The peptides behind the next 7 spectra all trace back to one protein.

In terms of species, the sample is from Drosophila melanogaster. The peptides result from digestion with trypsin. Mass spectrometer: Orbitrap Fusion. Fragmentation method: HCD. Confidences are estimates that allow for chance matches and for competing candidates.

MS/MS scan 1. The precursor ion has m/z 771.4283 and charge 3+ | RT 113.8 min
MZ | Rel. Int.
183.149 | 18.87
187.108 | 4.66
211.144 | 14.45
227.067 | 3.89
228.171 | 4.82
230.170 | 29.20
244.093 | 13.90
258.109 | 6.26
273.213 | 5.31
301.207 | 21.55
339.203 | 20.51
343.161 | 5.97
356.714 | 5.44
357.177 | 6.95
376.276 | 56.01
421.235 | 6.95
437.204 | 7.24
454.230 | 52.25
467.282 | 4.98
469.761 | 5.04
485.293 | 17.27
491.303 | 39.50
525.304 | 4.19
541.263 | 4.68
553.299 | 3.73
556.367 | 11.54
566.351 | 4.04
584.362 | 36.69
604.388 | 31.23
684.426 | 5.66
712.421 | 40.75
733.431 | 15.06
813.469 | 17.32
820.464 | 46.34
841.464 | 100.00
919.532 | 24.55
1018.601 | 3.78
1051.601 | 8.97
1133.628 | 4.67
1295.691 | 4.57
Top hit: [TMT6plex]-APSVQEPLQDVVSELDK[TMT6plex] (high, 99%)
Annotated peaks: y1 (376.276), y2 (491.303), y3 (604.388), y4 (733.431), y5 (820.464), y6 (919.532), y7 (1018.601), y8 (1133.628), b1 (301.207), b3 (485.293), b4 (584.362), b5 (712.421), b6 (841.464), b8 (1051.601), b3-H2O (467.282), b4-H2O (566.351), a1 (273.213), a4 (556.367), a5 (684.426), a6 (813.469), internal-PL-CO (183.149), internal-SV (187.108), internal-PL (211.144), internal-QD (244.093), internal-QE (258.109), internal-PLQ (339.203), internal-QDV (343.161), internal-VQE (357.177), internal-VQEP (454.230), internal-PSVQE (541.263), internal-PLQDV (553.299), intact tag (230.170)

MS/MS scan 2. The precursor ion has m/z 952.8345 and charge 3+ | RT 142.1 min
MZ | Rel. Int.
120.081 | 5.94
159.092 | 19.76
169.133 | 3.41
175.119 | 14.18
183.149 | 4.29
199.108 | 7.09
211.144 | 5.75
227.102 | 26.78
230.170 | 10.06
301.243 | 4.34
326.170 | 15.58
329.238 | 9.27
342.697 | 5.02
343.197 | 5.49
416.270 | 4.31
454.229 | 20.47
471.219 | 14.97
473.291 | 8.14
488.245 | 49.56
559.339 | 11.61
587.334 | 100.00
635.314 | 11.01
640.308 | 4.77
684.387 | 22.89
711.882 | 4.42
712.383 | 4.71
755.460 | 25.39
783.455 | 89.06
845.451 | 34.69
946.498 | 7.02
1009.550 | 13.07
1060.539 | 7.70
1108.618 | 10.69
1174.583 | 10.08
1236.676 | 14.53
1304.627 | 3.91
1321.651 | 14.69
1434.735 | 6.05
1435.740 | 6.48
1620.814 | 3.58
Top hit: [TMT6plex]-VSGNPVPEVQWLFNNTPLFPSER (high, 99%)
Annotated peaks: y1 (175.119), y4 (488.245), y5 (635.314), y7 (845.451), y8 (946.498), y9 (1060.539), y10 (1174.583), y11 (1321.651), y12 (1434.735), y13 (1620.814), b1 (329.238), b2 (416.270), b3 (473.291), b4 (587.334), b5 (684.387), b6 (783.455), b8 (1009.550), b9 (1108.618), b10 (1236.676), y4-NH3 (471.219), y11-NH3 (1304.627), a1 (301.243), a4 (559.339), a6 (755.460), internal-PL-CO (183.149), internal-TP (199.108), internal-PL (211.144), internal-PE (227.102), internal-VPE (326.170), internal-PEVQ (454.229), internal-PEVQW (640.308), Imm-F (120.081), Imm-W (159.092), intact tag (230.170), y12 iso1 (1435.740)

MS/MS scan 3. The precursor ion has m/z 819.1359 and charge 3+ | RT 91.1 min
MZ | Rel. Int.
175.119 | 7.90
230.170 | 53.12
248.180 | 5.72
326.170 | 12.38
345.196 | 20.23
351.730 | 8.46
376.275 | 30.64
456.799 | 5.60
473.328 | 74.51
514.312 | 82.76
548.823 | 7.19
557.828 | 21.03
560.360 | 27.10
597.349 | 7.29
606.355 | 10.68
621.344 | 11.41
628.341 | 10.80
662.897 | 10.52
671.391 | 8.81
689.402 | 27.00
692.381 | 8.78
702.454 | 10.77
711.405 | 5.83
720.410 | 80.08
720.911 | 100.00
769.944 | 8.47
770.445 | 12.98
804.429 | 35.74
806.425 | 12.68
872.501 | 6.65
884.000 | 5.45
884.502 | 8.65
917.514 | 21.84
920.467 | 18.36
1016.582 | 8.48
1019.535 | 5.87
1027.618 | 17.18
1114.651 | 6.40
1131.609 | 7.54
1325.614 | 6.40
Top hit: [TMT6plex]-DK[TMT6plex]PLDSPIDVLDESPK[TMT6plex] (high, 99%)
Annotated peaks: y1 (376.275), y2 (473.328), y3 (560.360), y4 (689.402), y5 (804.429), y6 (917.514), y7 (1016.582), y8 (1131.609), b1 (345.196), b2 (702.454), b2(2+) (351.730), b4(2+) (456.799), b5 (1027.618), b5(2+) (514.312), b6 (1114.651), b6(2+) (557.828), b7(2+) (606.355), b8(2+) (662.897), b9(2+) (720.410), b10(2+) (769.944), b12(2+) (884.000), y4-H2O (671.391), b6-H2O(2+) (548.823), b7-H2O(2+) (597.349), b9-H2O(2+) (711.405), internal-PLD (326.170), intact tag (230.170), b9(2+) iso1 (720.911), b10(2+) iso1 (770.445), b12(2+) iso1 (884.502)

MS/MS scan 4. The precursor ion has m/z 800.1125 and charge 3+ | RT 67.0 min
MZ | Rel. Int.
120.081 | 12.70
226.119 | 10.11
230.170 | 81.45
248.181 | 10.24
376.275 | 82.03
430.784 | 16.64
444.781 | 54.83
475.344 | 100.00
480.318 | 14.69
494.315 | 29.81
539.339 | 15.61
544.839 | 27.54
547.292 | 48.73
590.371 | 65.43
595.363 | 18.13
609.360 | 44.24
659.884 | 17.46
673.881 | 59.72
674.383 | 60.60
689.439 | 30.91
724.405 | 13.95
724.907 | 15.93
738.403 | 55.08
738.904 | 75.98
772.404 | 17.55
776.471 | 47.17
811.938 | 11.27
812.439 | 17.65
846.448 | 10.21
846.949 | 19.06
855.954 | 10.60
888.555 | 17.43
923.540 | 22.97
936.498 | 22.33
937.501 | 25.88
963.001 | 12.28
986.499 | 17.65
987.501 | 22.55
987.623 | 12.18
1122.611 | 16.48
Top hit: [TMT6plex]-AK[TMT6plex]TEVTEEEFSVDVK[TMT6plex] (high, 99%)
Annotated peaks: y1 (376.275), y2 (475.344), y3 (590.371), y4 (689.439), y5 (776.471), y6 (923.540), b4 (888.555), b4(2+) (444.781), b5 (987.623), b5(2+) (494.315), b6(2+) (544.839), b7(2+) (609.360), b8(2+) (673.881), b9(2+) (738.403), b10(2+) (811.938), b11-H2O(2+) (846.448), Imm-F (120.081), intact tag (230.170), b8(2+) iso1 (674.383), b9(2+) iso1 (738.904), b10(2+) iso1 (812.439), b11-H2O(2+) iso1 (846.949)

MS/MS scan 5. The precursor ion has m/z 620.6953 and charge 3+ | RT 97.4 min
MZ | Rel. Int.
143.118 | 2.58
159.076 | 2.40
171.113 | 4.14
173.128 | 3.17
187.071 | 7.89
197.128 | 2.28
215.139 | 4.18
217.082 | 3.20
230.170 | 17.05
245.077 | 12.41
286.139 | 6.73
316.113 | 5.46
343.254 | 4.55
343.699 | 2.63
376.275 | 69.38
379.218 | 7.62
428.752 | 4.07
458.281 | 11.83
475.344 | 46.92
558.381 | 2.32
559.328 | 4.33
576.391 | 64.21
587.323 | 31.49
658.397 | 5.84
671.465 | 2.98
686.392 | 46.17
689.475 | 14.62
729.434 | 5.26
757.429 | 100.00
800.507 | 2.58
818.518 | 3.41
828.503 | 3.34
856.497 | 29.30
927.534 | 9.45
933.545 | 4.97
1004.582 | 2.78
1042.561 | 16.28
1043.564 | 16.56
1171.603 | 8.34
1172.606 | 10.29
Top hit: [TMT6plex]-IDEVAVADELTVK[TMT6plex] (high, 99%)
Annotated peaks: y1 (376.275), y2 (475.344), y3 (576.391), y4 (689.475), y5 (818.518), y6 (933.545), y7 (1004.582), b1 (343.254), b2 (458.281), b3 (587.323), b4 (686.392), b5 (757.429), b6 (856.497), b7 (927.534), b8 (1042.561), b9 (1171.603), y3-H2O (558.381), y4-H2O (671.465), y5-H2O (800.507), a3 (559.328), a4 (658.397), a5 (729.434), a6 (828.503), internal-VA-CO (143.118), internal-AD-CO (159.076), internal-VA (171.113), internal-AD (187.071), internal-LT-H2O (197.128), internal-LT (215.139), internal-DE-CO (217.082), internal-DE (245.077), internal-VAD (286.139), internal-ADE (316.113), intact tag (230.170), b8 iso1 (1043.564), b9 iso1 (1172.606)

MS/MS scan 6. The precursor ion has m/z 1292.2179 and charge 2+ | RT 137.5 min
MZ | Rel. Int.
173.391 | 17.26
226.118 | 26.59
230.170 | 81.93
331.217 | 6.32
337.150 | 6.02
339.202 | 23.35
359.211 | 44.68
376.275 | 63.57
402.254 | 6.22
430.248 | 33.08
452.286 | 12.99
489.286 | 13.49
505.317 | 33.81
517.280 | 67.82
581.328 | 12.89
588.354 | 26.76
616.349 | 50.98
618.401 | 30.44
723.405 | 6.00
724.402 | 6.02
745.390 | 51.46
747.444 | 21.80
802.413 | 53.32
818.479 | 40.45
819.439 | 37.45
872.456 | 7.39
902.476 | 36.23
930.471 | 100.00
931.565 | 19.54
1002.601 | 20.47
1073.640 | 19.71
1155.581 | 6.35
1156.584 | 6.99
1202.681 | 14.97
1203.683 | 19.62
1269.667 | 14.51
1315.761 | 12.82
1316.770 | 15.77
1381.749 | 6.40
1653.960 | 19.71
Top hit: [TMT6plex]-EASVEGQPQLLEAAIAEIEK[TMT6plex] (high, 99%)
Annotated peaks: y1 (376.275), y2 (505.317), y3 (618.401), y4 (747.444), y5 (818.479), y6 (931.565), y7 (1002.601), y8 (1073.640), y9 (1202.681), y10 (1315.761), y13 (1653.960), b1 (359.211), b2 (430.248), b3 (517.280), b4 (616.349), b5 (745.390), b6 (802.413), b7 (930.471), b9 (1155.581), b11 (1381.749), a1 (331.217), a2 (402.254), a3 (489.286), a4 (588.354), a7 (902.476), internal-QP (226.118), internal-PQL (339.202), internal-PQLL (452.286), internal-PQLLE (581.328), intact tag (230.170), b9 iso1 (1156.584), y9 iso1 (1203.683), y10 iso1 (1316.770)

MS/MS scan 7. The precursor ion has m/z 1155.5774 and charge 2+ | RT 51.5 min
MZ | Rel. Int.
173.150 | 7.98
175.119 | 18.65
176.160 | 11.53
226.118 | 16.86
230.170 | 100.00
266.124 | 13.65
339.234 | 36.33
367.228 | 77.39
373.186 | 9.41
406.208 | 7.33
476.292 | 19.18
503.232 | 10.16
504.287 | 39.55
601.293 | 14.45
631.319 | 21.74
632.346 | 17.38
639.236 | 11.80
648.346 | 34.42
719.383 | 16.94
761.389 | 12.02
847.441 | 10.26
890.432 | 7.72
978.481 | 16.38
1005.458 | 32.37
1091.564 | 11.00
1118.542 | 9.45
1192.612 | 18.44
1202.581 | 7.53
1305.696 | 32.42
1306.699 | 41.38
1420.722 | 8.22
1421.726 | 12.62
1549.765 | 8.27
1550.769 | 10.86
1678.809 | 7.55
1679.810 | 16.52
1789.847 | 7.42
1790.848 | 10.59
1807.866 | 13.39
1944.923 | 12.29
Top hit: [TMT6plex]-HHQEEDITIMQAPQFTR (high, 99%)
Annotated peaks: y1 (175.119), y5 (648.346), y6 (719.383), y7 (847.441), y8 (978.481), y9 (1091.564), y10 (1192.612), y11 (1305.696), y12 (1420.722), y13 (1549.765), y14 (1678.809), b1 (367.228), b2 (504.287), b3 (632.346), b4 (761.389), b5 (890.432), b6 (1005.458), b7 (1118.542), y3-NH3 (406.208), y5-NH3 (631.319), y15-NH3 (1789.847), b8-H2O(2+) (601.293), a1 (339.234), a2 (476.292), internal-PQ (226.118), internal-HQ (266.124), internal-PQF (373.186), intact tag (230.170), y11 iso1 (1306.699), y12 iso1 (1421.726), y13 iso1 (1550.769), y15-NH3 iso1 (1790.848)

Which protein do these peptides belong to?
Titin (sls, Q9I7U4).